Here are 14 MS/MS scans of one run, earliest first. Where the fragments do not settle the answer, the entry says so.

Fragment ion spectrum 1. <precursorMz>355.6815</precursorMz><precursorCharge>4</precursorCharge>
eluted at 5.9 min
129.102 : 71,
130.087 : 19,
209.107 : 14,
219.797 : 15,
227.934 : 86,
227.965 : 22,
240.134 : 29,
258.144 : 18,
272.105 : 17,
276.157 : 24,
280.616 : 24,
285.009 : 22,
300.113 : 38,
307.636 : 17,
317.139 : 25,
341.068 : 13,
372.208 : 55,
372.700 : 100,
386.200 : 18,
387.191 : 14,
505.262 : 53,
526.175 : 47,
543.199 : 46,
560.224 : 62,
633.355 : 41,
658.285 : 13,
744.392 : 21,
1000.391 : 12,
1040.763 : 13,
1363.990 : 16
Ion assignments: 276.157 y2+ +EK, 505.262 y4+ +TQ, 633.355 y5+ +K, 317.139 b2+ +C[Carbamidomethyl]R, 560.224 b4+ +QD, 280.616 b4++, 129.102 y1-H2O+, 130.087 y1-NH3+, 258.144 y2-H2O+, 386.200 y3-H2O+, 387.191 y3-NH3+, 744.392 y6-NH3+, 372.208 y6-H2O++, 372.700 y6-NH3++, 300.113 b2-NH3+, 543.199 b4-NH3+, 272.105 b4-NH3++
Proposed peptides: {"C[Carbamidomethyl]RQDVQKTQEK": "very strong, 98%"}
Modifications: carbamidomethylation on C1
Molecular formula: C56H98N20O21S
Monoisotopic mass: 1418.6936 Da
Precursor neutral mass: 1418.697 Da
Residues whose order the peaks leave open: C1-R2, Q3-D4, V5-Q6, T8-Q9, E10-K11

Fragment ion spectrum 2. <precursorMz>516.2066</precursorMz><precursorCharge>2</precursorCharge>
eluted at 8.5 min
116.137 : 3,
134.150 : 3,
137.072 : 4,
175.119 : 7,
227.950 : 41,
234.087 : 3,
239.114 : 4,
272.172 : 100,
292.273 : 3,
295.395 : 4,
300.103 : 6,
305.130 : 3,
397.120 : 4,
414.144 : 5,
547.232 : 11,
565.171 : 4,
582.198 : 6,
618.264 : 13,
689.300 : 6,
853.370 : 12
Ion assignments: nothing assigned
Proposed peptides: unassigned
Precursor neutral mass: 1030.399 Da

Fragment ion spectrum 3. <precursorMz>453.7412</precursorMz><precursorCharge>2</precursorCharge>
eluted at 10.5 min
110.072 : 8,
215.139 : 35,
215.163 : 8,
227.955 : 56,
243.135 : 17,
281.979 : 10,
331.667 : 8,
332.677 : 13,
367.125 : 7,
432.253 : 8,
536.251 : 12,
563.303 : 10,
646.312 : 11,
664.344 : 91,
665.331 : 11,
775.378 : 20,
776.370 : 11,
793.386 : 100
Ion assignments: 432.253 y3+ +REK, 563.303 y4+ +M, 664.344 y5+ +T, 332.677 y5++, 793.386 y6+ +E, 243.135 b2+ +IE, 775.378 y6-H2O+, 776.370 y6-NH3+, 215.139 a2+
Proposed peptides: {"IETMREK": "strong, 85%"}
Modifications: none
Molecular formula: C37H67N11O13S
Monoisotopic mass: 905.4641 Da
Precursor neutral mass: 905.468 Da
Residues whose order the peaks leave open: R5-K7

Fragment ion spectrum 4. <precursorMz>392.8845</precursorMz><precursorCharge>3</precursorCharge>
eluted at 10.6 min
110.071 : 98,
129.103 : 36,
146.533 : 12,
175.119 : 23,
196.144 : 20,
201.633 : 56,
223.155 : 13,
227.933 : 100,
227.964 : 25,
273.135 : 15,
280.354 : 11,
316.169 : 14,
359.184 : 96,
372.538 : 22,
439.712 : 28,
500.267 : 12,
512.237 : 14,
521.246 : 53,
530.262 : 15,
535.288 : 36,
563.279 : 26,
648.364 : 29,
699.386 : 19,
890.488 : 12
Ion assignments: nothing assigned
Proposed peptides: unidentified
Precursor neutral mass: 1175.632 Da

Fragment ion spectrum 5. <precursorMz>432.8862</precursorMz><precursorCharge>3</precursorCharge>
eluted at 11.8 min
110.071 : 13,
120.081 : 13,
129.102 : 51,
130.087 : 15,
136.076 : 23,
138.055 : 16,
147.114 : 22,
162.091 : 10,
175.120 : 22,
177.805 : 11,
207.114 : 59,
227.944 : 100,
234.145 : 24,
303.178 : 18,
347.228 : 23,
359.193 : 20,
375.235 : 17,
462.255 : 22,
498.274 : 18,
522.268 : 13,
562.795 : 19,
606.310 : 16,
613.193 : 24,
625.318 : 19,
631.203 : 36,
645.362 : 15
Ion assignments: 147.114 y1+ +K, 234.145 y2+ +S, 347.228 y3+ +L, 462.255 y4+ +D, 625.318 y5+ +Y, 129.102 y1-H2O+, 130.087 y1-NH3+, 136.076 imm. Y
Proposed peptides: {"KGNKEDYDLSK": "strong, 95%"}
Modifications: none
Molecular formula: C55H89N15O21
Monoisotopic mass: 1295.6357 Da
Precursor neutral mass: 1295.637 Da
Residues whose order the peaks leave open: K1-D6

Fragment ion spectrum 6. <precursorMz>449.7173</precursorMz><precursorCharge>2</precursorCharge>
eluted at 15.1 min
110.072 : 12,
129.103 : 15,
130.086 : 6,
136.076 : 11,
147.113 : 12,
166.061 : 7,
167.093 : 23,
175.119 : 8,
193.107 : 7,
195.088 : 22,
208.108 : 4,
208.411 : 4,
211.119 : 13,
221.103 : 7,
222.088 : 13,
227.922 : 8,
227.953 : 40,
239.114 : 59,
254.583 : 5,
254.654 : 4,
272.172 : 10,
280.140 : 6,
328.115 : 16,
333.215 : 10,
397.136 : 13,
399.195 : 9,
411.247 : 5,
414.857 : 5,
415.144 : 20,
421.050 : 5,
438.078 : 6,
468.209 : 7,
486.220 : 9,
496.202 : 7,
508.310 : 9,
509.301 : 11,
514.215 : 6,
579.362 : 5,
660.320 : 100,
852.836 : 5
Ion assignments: nothing assigned
Proposed peptides: not identified
Precursor neutral mass: 897.420 Da

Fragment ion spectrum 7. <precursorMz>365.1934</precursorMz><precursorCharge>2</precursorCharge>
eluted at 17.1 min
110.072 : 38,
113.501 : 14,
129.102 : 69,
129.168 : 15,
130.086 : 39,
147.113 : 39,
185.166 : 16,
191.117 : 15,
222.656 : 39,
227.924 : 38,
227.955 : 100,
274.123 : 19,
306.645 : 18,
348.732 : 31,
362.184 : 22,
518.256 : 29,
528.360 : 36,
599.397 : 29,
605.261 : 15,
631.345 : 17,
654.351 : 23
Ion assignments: nothing assigned
Proposed peptides: not identified
Precursor neutral mass: 728.372 Da

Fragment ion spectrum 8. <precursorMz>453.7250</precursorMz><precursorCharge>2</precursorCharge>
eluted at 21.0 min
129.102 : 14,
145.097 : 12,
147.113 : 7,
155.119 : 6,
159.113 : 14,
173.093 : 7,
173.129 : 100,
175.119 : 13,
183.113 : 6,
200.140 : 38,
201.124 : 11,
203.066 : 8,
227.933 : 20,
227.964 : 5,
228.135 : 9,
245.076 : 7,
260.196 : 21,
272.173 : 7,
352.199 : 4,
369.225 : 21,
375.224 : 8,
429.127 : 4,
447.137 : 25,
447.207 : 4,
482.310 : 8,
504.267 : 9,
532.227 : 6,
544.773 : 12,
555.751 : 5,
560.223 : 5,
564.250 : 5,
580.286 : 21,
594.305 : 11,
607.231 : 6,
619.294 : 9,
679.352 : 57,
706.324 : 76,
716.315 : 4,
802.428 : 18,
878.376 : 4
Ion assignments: 147.113 y1+ +K, 260.196 y2+ +L, 375.224 y3+ +D, 504.267 y4+ +E, 619.294 y5+ +D, 706.324 y6+ +S, 201.124 b2+ +SL, 532.227 b5+ +SDE, 129.102 y1-H2O+, 183.113 b2-H2O+, 173.129 a2+, 203.066 int. SD, 245.076 int. DE, 447.137 int. SDED
Proposed peptides: {"SLSDEDLK": "strong, 95%"}
Modifications: none
Molecular formula: C37H63N9O17
Monoisotopic mass: 905.4342 Da
Precursor neutral mass: 905.435 Da
Residues whose order the peaks leave open: S1-L2

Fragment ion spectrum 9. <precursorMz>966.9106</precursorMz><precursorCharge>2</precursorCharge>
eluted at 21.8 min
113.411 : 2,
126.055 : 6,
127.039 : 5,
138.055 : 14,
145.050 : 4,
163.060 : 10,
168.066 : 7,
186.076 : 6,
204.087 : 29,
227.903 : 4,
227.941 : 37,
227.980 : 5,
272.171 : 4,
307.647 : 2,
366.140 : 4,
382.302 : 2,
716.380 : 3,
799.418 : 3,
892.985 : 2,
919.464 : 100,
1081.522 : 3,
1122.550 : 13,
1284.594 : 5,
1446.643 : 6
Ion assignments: nothing assigned
Proposed peptides: none found
Precursor neutral mass: 1931.807 Da

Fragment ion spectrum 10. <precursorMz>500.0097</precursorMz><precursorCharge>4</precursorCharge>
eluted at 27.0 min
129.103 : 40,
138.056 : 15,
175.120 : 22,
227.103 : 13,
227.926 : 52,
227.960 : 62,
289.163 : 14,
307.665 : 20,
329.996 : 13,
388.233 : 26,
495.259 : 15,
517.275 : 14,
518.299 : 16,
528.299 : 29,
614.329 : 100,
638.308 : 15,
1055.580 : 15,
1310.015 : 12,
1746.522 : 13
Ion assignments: nothing assigned
Proposed peptides: no peptide assigned
Precursor neutral mass: 1996.010 Da

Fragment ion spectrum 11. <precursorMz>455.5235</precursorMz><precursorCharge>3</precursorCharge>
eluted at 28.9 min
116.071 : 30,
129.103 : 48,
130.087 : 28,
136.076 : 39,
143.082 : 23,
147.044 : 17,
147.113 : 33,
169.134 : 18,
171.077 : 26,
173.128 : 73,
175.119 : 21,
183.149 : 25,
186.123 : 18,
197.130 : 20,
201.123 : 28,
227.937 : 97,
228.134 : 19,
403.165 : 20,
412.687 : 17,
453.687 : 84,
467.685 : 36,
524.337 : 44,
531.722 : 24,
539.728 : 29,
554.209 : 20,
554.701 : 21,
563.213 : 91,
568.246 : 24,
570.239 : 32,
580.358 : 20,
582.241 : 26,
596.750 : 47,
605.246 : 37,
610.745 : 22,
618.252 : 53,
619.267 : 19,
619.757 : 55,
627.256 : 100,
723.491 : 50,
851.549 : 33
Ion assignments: nothing assigned
Proposed peptides: no peptide assigned
Precursor neutral mass: 1363.549 Da

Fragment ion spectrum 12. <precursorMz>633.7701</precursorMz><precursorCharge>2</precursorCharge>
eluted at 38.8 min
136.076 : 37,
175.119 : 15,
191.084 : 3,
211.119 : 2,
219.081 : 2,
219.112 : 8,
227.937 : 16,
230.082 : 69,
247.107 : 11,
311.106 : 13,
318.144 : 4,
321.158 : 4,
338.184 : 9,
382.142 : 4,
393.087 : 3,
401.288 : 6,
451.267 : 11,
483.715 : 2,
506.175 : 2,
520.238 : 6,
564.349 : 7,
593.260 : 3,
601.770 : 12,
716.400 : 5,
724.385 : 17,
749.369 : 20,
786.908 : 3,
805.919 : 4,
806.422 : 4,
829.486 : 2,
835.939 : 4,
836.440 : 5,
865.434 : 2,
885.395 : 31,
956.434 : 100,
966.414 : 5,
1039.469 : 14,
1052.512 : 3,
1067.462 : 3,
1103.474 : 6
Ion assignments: nothing assigned
Proposed peptides: no peptide assigned
Precursor neutral mass: 1265.526 Da

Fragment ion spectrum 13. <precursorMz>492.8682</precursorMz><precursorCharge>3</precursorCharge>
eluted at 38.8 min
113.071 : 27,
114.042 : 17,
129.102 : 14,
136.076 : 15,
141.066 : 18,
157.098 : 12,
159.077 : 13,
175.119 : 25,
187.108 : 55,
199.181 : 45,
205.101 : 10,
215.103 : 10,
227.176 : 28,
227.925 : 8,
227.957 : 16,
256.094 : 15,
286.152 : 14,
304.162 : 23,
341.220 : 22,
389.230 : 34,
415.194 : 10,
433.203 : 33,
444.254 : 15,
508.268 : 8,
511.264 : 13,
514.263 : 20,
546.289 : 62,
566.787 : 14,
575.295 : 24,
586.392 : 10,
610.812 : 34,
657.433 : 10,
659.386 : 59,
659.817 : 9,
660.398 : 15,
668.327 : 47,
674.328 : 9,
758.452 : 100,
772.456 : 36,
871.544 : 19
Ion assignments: nothing assigned
Proposed peptides: unidentified
Precursor neutral mass: 1475.583 Da

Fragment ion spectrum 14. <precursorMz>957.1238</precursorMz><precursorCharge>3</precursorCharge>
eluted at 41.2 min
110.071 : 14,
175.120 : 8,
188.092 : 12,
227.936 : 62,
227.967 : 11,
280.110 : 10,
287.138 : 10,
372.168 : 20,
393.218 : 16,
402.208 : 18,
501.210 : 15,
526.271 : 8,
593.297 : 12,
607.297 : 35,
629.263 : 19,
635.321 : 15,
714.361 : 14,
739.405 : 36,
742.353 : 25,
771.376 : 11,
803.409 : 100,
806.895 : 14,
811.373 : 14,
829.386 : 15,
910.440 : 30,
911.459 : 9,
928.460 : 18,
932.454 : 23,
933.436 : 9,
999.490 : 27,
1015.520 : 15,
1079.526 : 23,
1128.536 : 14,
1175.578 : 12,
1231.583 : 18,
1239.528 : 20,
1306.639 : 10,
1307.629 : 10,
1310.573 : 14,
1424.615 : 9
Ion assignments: nothing assigned
Proposed peptides: unidentified
Precursor neutral mass: 2868.350 Da

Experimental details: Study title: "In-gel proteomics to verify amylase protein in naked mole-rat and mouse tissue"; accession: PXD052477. The study covers Mus musculus and Heterocephalus glaber. Sample conditions: extract: in-gel tryptic digest. Protease: trypsin. Measured on Orbitrap Exploris 480 (HCD).